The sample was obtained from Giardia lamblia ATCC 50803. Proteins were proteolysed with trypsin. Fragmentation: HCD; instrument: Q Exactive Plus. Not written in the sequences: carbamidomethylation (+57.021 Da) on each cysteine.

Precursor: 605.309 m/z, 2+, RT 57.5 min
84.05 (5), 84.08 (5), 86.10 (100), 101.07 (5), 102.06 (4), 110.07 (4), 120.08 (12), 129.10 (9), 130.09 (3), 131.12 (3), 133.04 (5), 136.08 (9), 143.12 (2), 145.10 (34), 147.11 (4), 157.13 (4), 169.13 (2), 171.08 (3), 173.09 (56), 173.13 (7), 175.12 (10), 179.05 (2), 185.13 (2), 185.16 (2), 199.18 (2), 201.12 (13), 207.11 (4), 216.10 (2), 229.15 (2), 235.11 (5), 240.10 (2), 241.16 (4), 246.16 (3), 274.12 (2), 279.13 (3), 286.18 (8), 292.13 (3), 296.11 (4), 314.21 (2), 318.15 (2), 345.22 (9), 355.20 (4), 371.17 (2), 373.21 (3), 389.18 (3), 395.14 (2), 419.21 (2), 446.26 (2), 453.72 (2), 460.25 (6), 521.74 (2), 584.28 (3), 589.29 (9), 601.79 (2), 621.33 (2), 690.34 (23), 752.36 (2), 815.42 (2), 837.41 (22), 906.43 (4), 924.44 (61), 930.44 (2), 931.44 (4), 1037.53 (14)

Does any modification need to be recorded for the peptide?
None to report.

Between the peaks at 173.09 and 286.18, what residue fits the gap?
Delta = 113.09; match: leucine or isoleucine (L/I) (residue mass 113.08).

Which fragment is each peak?
ion	m/z
y1	175.12
y2	246.16
y3	345.22
y4	460.25
y5	589.29
y6	690.34
y7	837.41
y7²⁺	419.21
y8	924.44
y9	1037.53
b2	173.09
b3	286.18
b4	373.21
y8-H2O	906.43
y8-H2O²⁺	453.72
b4-H2O	355.20
a2	145.10
AI-CO internal	157.13
IS-CO internal	173.13
AI internal	185.13
IS internal	201.12
SF-CO internal	207.11
SF internal	235.11
E-H2O immonium	84.05
L/I immonium	86.10
E immonium	102.06
F immonium	120.08

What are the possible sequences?
1) TAISFTEDVAR, probability 99%